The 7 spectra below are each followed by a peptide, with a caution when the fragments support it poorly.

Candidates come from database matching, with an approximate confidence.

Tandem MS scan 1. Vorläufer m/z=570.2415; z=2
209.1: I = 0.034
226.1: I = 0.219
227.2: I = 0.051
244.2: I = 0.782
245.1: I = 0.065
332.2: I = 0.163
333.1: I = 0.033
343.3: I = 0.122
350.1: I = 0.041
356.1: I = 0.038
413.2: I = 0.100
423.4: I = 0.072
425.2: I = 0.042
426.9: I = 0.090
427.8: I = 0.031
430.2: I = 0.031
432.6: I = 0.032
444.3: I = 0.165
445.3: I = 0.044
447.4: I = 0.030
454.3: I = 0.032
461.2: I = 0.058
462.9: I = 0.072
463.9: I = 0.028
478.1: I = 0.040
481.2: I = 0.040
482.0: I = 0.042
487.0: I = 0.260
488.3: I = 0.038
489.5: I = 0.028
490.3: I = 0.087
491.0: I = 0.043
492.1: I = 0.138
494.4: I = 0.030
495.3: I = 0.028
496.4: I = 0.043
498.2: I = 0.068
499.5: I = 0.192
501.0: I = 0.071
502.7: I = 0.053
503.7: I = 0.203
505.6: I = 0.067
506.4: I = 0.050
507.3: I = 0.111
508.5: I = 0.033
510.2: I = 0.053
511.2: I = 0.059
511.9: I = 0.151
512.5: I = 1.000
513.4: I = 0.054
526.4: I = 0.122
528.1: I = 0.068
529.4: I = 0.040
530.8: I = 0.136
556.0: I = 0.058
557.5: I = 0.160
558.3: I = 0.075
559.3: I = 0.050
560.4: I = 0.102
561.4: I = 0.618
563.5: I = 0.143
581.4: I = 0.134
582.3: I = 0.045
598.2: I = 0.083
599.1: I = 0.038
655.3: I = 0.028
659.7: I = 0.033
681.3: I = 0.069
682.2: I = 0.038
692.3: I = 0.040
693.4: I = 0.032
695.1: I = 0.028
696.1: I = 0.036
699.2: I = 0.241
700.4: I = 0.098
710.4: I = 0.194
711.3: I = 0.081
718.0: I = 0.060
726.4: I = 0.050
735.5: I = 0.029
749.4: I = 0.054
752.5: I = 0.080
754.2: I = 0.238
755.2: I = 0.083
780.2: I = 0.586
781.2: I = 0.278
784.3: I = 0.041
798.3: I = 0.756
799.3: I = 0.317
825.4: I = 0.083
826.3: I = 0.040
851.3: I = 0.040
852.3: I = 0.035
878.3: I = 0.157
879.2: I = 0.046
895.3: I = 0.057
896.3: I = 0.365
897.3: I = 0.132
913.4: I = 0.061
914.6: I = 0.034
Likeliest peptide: S[Phospho]FDEHTVPK [0.99]
Matched intensity: 46%
Bonds covered: 7 of 8
From protein: Supervillin (Svil, Q8K4L3)
Residues whose order the peaks leave open: P8-K9
Identified fragments: 244.2 is y2 +PK; 343.3 is y3 +V; 444.3 is y4 +T; 581.4 is y5 +H; 710.4 is y6 +E; 825.4 is y7 +D; 413.2 is y7++; 487.0 is y8++ +F; 430.2 is b3 +S[Phospho]FD; 896.3 is b7; 226.1 is y2-H2O; 332.2 is b3-H3PO4; 461.2 is b4-H3PO4; 598.2 is b5-H3PO4; 699.2 is b6-H3PO4; 798.3 is b7-H3PO4; 878.3 is b7-H2O; 895.3 is b8-H3PO4; 561.4 is p-H2O++; 445.3 is y4 M+1; 582.3 is y5 M+1; 599.1 is b5-H3PO4 M+1; 700.4 is b6-H3PO4 M+1; 711.3 is y6 M+1; 799.3 is b7-H3PO4 M+1; 826.3 is y7 M+1; 879.2 is b7-H2O M+1; 897.3 is b7 M+1

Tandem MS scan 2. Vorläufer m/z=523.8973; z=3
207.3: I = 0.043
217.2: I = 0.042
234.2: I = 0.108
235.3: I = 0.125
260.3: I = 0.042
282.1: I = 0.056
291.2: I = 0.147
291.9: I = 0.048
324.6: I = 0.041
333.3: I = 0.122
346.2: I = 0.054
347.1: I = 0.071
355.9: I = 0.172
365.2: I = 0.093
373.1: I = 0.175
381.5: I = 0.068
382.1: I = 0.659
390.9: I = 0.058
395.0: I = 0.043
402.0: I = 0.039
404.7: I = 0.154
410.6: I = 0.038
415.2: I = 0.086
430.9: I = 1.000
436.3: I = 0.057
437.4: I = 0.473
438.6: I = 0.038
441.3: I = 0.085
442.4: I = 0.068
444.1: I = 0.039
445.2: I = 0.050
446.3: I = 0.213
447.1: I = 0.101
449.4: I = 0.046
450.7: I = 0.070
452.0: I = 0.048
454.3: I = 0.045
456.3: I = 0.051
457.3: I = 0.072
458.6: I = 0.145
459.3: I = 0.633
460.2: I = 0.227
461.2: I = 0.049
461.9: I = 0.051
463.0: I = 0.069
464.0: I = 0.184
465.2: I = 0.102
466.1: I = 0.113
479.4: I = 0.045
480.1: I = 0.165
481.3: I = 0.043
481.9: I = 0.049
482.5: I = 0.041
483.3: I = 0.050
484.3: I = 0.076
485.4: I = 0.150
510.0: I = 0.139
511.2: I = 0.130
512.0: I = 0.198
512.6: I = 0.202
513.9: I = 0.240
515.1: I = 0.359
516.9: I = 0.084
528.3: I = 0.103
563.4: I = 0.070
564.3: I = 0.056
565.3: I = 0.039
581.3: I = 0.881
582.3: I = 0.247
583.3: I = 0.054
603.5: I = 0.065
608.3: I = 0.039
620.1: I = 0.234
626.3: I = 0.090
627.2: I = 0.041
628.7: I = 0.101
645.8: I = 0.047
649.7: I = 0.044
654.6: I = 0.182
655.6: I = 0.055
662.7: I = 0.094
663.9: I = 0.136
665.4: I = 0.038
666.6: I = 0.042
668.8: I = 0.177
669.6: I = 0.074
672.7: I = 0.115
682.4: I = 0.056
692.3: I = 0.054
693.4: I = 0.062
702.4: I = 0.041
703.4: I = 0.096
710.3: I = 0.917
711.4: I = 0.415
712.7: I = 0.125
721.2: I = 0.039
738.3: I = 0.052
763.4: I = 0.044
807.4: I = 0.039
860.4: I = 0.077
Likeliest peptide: RAHTDEPHS[Phospho]PQSK [0.99]
Matched intensity: 53%
Bonds covered: 8 of 12
From protein: Zinc phosphodiesterase ELAC protein 2 (Elac2, Q80Y81)
Residues whose order the peaks leave open: R1-H3, T4-D5, P10-Q11
Identified fragments: 234.2 is y2 +SK; 459.3 is y4 +PQ; 626.3 is y5 +S[Phospho]; 763.4 is y6 +H; 382.1 is y6++; 860.4 is y7 +P; 430.9 is y7++; 365.2 is b3 +RAH; 581.3 is b5 +TD; 291.2 is b5++; 710.3 is b6 +E; 355.9 is b6++; 807.4 is b7 +P; 404.7 is b7++; 668.8 is b11++; 712.7 is b12++ +S; 441.3 is y4-H2O; 528.3 is y5-H3PO4; 333.3 is y6-H3PO4++; 620.1 is b11-H3PO4++; 703.4 is b12-H2O++; 446.3 is y8-H3PO4++ or b11+++; 466.1 is b4 or y12-H2O+++; 460.2 is y4 M+1; 582.3 is b5 M+1; 627.2 is y5 M+1; 711.4 is b6 M+1

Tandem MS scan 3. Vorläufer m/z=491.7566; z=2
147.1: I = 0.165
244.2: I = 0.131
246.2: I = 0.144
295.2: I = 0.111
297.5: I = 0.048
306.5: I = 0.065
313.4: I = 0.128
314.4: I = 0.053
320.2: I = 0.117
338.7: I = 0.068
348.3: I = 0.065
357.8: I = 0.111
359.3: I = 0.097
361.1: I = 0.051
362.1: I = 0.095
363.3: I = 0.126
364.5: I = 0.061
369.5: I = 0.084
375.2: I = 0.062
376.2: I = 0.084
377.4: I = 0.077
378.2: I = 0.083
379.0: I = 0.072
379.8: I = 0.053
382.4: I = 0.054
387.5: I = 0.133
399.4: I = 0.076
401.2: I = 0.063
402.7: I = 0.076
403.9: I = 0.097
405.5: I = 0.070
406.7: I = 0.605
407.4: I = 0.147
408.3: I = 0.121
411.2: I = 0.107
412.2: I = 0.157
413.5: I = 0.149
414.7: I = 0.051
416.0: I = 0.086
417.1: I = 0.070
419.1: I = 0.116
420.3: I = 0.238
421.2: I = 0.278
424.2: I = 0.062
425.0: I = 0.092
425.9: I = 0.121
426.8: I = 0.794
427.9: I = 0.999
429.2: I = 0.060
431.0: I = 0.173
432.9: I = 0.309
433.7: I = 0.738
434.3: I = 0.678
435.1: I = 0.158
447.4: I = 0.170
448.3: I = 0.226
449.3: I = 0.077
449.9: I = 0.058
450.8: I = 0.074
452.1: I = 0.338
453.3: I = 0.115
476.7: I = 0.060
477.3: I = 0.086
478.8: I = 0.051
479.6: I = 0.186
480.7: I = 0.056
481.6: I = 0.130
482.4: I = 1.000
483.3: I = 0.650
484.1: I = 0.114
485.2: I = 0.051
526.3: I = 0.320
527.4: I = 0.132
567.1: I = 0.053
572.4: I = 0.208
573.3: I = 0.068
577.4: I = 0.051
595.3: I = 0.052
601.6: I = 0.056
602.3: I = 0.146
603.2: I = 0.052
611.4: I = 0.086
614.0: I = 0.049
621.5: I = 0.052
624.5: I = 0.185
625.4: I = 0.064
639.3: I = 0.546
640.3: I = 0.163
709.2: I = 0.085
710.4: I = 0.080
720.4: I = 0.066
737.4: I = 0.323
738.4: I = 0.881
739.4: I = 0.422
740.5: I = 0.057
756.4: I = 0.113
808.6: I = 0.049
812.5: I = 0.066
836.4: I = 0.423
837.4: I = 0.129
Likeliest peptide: RSS[Phospho]VNLVK [0.80]; RS[Phospho]SVNLVK [0.15]
The peaks do not settle the modification site.
From protein: Heat shock 70 kDa protein 12B (Hspa12b, Q9CZJ2)
Identified fragments for the first candidate: 147.1 is y1 +K; 246.2 is y2 +V; 359.3 is y3 +L; 572.4 is y5 +VN; 739.4 is y6 +S[Phospho]; 244.2 is b2 +RS; 411.2 is b3 +S[Phospho]; 737.4 is b6 +VNL; 836.4 is b7 +V; 412.2 is b4-H3PO4; 526.3 is b5-H3PO4; 639.3 is b6-H3PO4; 720.4 is b6-NH3; 738.4 is b7-H3PO4; 527.4 is b5-H3PO4 M+1; 573.3 is y5 M+1; 640.3 is b6-H3PO4 M+1; 740.5 is y6 M+1; 837.4 is b7 M+1

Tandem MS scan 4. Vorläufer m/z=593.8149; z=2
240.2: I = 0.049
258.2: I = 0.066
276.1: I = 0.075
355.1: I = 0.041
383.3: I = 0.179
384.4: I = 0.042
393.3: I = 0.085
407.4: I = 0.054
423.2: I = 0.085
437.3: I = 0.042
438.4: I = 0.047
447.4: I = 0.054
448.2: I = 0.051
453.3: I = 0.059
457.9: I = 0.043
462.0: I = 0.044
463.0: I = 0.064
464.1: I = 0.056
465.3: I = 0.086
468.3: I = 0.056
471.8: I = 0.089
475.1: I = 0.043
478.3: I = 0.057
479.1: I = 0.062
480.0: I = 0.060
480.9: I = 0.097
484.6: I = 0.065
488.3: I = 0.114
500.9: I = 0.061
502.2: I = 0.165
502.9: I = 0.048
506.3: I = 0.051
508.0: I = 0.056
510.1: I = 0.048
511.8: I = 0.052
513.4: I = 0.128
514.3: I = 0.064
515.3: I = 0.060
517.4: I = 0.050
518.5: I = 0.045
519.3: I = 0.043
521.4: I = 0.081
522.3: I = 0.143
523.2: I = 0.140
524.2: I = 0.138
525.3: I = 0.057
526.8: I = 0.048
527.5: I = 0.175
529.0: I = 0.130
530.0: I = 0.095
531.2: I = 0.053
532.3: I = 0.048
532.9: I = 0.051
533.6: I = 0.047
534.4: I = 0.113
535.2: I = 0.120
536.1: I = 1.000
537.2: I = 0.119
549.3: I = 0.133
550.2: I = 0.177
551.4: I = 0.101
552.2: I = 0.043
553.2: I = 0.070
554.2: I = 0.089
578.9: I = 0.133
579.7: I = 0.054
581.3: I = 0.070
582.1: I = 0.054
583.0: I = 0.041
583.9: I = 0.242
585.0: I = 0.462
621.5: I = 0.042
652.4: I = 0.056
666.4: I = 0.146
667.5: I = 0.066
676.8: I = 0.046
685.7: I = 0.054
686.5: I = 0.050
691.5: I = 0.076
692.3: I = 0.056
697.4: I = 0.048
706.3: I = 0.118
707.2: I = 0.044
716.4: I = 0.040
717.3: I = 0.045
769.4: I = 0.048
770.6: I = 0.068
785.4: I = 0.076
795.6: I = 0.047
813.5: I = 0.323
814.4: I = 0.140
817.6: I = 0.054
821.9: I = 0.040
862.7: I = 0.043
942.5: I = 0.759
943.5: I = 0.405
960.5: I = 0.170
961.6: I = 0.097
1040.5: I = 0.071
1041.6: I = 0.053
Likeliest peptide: ILRLS[Phospho]TFEK [0.80]; ILRLST[Phospho]FEK [0.15]
The peaks do not settle the modification site.
From protein: Serine/threonine-protein kinase 10 (Stk10, O55098)
Identified fragments for the first candidate: 276.1 is y2 +EK; 423.2 is y3 +F; 960.5 is y7; 480.9 is y7++; 383.3 is b3 +ILR; 1040.5 is b8; 506.3 is y4-H2O; 706.3 is y6-H3PO4; 488.3 is y8-H3PO4++; 478.3 is b4-H2O; 666.4 is b6-H3PO4; 813.5 is b7-H3PO4; 942.5 is b8-H3PO4; 471.8 is b8-H3PO4++ or y7-H2O++; 585.0 is p-H2O++; 384.4 is b3 M+1; 667.5 is b6-H3PO4 M+1; 707.2 is y6-H3PO4 M+1; 814.4 is b7-H3PO4 M+1; 943.5 is b8-H3PO4 M+1; 961.6 is y7 M+1; 1041.6 is b8 M+1

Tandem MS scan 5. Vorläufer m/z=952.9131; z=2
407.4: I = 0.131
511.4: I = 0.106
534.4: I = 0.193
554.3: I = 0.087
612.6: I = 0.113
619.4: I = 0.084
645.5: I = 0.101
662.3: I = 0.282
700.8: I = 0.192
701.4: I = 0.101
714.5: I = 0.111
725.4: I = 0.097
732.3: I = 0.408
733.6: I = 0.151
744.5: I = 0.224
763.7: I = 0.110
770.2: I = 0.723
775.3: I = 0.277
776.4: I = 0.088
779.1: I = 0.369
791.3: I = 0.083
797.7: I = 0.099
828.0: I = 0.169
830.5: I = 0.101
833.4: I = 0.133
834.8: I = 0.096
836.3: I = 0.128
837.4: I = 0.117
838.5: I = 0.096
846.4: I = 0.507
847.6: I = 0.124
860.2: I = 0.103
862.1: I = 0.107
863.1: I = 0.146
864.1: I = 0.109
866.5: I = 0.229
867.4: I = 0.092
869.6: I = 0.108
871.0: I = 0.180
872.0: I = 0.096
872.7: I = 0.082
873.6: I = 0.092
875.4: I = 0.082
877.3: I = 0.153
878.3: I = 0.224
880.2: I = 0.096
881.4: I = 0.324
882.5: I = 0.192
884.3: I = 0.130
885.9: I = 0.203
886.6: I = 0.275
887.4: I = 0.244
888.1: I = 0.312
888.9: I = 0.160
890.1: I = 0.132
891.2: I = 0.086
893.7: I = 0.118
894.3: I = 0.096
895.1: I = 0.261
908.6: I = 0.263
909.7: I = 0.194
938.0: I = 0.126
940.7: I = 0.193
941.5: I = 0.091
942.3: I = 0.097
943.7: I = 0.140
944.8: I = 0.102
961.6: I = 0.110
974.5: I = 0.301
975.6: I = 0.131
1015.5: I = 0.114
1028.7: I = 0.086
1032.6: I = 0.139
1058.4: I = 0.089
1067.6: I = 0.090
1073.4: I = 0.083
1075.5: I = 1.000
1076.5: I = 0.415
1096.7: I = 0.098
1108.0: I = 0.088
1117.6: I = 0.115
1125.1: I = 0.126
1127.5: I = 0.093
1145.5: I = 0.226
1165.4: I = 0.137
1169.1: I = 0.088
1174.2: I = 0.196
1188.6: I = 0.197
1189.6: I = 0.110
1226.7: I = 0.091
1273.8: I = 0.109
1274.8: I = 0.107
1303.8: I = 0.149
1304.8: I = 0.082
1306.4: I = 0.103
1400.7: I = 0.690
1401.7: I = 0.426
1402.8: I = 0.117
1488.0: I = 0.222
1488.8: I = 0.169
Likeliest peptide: SYSS[Phospho]PDITQALQEEEK [0.35]; S[Phospho]YSSPDITQALQEEEK [0.30]; SYS[Phospho]SPDITQALQEEEK [0.30]
The peaks do not settle the modification site.
From protein: Ubiquitin carboxyl-terminal hydrolase 8 (Usp8, Q80U87)
Identified fragments for the first candidate: 662.3 is y5; 775.3 is y6 +L; 846.4 is y7 +A; 974.5 is y8 +Q; 1075.5 is y9 +T; 1188.6 is y10 +I; 1400.7 is y12 +PD; 828.0 is y14++ +SS[Phospho]; 779.1 is y14-H3PO4++; 732.3 is b7-H3PO4; 833.4 is b8-H3PO4; 1145.5 is b11-H3PO4; 776.4 is y6 M+1; 975.6 is y8 M+1; 1076.5 is y9 M+1; 1189.6 is y10 M+1; 1401.7 is y12 M+1

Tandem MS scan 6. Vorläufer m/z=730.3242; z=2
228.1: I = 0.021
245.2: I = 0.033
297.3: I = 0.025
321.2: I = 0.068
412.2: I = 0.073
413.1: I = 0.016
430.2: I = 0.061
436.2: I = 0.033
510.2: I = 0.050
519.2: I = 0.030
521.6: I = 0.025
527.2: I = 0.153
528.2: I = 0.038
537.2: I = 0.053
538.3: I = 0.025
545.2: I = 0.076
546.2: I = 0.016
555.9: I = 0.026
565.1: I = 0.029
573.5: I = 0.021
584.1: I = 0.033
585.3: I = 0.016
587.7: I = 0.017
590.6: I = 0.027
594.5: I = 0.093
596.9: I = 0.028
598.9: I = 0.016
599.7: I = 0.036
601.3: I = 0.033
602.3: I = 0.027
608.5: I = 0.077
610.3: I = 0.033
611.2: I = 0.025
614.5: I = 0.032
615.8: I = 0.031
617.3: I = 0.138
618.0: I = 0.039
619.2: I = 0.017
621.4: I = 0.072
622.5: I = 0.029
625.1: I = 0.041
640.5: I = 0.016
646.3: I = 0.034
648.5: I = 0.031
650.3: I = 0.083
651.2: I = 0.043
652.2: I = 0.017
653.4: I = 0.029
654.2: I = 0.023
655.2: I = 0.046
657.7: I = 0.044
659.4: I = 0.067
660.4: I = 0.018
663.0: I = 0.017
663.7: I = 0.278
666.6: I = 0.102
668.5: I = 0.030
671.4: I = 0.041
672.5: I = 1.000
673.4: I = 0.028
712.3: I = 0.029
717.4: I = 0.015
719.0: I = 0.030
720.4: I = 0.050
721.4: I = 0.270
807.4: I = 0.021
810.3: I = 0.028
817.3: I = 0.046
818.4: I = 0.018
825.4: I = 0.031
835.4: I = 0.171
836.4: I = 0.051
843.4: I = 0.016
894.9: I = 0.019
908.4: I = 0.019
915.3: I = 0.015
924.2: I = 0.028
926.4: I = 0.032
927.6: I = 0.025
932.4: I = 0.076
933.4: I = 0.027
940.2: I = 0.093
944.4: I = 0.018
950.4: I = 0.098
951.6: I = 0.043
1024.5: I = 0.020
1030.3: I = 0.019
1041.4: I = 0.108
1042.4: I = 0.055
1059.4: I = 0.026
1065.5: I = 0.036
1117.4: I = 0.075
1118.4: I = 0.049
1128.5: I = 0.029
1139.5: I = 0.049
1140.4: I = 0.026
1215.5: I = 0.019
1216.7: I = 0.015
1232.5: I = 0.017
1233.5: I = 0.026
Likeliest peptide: RAS[Phospho]DDGKLTDSSK [0.99]
Matched intensity: 36%
Bonds covered: 8 of 12
From protein: RAF proto-oncogene serine/threonine-protein kinase (Raf1, Q99N57)
Residues whose order the peaks leave open: R1-A2, G6-K7, S11-K13
Identified fragments: 321.2 is y3 +SSK; 436.2 is y4 +D; 537.2 is y5 +T; 650.3 is y6 +L; 835.4 is y8 +GK; 950.4 is y9 +D; 1065.5 is y10 +D; 228.1 is b2 +RA; 510.2 is b4 +S[Phospho]D; 625.1 is b5 +D; 810.3 is b7 +GK; 1024.5 is b9 +LT; 1139.5 is b10 +D; 519.2 is y5-H2O; 817.3 is y8-H2O; 932.4 is y9-H2O; 297.3 is b3-H3PO4; 412.2 is b4-H3PO4; 527.2 is b5-H3PO4; 712.3 is b7-H3PO4; 825.4 is b8-H3PO4; 926.4 is b9-H3PO4; 1041.4 is b10-H3PO4; 1128.5 is b11-H3PO4; 1215.5 is b12-H3PO4; 721.4 is p-H2O++; 528.2 is b5-H3PO4 M+1; 538.3 is y5 M+1; 651.2 is y6 M+1; 836.4 is y8 M+1; 951.6 is y9 M+1; 1042.4 is b10-H3PO4 M+1; 1140.4 is b10 M+1; 1216.7 is b12-H3PO4 M+1

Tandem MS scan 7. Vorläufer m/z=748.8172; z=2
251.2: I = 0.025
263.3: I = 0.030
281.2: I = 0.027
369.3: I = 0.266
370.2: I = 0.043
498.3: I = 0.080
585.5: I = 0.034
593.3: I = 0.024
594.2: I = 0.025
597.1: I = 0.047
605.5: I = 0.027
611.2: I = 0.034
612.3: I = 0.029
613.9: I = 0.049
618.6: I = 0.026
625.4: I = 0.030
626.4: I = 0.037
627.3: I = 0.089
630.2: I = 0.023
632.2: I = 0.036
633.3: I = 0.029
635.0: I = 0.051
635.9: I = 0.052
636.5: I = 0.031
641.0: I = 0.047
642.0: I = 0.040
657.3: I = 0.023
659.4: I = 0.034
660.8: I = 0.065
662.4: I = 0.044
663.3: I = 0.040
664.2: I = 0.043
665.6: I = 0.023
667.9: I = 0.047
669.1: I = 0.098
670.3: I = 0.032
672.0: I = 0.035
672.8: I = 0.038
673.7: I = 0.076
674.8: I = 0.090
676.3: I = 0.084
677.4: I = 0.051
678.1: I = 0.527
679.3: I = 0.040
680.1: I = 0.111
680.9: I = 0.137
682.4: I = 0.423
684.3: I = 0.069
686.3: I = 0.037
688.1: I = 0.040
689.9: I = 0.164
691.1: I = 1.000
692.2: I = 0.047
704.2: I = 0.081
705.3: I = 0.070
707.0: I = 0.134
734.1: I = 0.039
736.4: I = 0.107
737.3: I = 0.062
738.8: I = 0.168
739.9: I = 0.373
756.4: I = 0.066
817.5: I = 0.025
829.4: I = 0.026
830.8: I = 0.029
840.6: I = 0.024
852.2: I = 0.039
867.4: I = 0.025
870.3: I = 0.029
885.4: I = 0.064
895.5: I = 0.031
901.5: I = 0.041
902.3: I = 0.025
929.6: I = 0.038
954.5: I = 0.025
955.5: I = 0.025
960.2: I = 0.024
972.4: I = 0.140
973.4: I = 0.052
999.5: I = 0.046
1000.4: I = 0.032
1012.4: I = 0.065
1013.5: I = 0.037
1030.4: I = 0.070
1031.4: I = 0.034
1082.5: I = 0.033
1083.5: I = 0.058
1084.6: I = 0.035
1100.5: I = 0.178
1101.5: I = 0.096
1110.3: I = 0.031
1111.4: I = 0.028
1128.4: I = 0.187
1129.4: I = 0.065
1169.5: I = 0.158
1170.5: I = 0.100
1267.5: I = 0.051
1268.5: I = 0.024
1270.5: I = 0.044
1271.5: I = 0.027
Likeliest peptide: KTS[Phospho]QSEEEEPPR [0.98]
Matched intensity: 34%
Bonds covered: 8 of 11
From protein: [F-actin]-monooxygenase MICAL3 (Mical3, Q8CJ19)
Residues whose order the peaks leave open: K1-T2, P10-R12
Identified fragments: 369.3 is y3 +PPR; 498.3 is y4 +E; 627.3 is y5 +E; 756.4 is y6 +E; 885.4 is y7 +E; 972.4 is y8 +S; 1100.5 is y9 +Q; 1267.5 is y10 +S[Phospho]; 870.3 is b7; 999.5 is b8 +E; 1128.4 is b9 +E; 867.4 is y7-H2O; 954.5 is y8-H2O; 1082.5 is y9-H2O; 1083.5 is y9-NH3; 1169.5 is y10-H3PO4; 1270.5 is y11-H3PO4; 594.2 is b5-H2O; 852.2 is b7-H2O; 901.5 is b8-H3PO4; 1030.4 is b9-H3PO4; 1110.3 is b9-H2O; 739.9 is p-H2O++; 370.2 is y3 M+1; 902.3 is b8-H3PO4 M+1; 973.4 is y8 M+1; 1000.4 is b8 M+1; 1031.4 is b9-H3PO4 M+1; 1084.6 is y9-NH3 M+1; 1101.5 is y9 M+1; 1129.4 is b9 M+1; 1170.5 is y10-H3PO4 M+1; 1268.5 is y10 M+1; 1271.5 is y11-H3PO4 M+1

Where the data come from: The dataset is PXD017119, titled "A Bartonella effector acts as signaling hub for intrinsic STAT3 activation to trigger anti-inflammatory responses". The sample material stems from Mus musculus. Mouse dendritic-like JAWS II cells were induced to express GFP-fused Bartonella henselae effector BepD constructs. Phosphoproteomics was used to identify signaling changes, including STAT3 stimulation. Mass spectrometer: LTQ Orbitrap Elite. Fragment m/z values are accurate only to about 0.5.